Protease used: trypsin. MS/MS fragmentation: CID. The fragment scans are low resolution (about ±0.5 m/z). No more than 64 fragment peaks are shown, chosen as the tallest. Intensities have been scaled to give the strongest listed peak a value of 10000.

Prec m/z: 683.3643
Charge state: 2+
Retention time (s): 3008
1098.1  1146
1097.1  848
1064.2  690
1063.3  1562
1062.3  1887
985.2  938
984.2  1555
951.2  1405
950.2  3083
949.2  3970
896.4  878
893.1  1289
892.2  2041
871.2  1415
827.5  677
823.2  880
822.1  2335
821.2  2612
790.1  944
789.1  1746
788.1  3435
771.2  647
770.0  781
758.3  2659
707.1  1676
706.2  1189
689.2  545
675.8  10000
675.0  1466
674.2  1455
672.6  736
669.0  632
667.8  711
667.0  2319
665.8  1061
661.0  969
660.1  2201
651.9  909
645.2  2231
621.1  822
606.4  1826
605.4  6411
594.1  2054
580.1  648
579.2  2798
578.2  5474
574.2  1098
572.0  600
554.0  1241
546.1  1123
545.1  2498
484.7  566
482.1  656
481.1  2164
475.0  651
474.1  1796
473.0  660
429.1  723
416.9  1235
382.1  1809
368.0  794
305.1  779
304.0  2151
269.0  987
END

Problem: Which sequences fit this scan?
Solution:
* GVM(+15.99)LGADQPVILH (secure)

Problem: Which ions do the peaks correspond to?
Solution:
  269.0 y2 +LH
  382.1 y3 +I
  481.1 y4 +V
  578.2 y5 +P
  706.2 y6 +Q
  821.2 y7 +D
  892.2 y8 +A
  949.2 y9 +G
  1062.3 y10 +L
  605.4 y11(2+) +M(+15.99)
  304.0 b3 +GVM(+15.99)
  416.9 b4 +L
  474.1 b5 +G
  545.1 b6 +A
  660.1 b7 +D
  788.1 b8 +Q
  984.2 b10 +PV
  689.2 y6-17
  770.0 b8-18
  674.2 parent-18(2+)
  482.1 y4 iso1
  546.1 b6 iso1
  579.2 y5 iso1
  661.0 b7 iso1
  789.1 b8 iso1
  893.1 y8 iso1
  950.2 y9 iso1
  985.2 b10 iso1
  1063.3 y10 iso1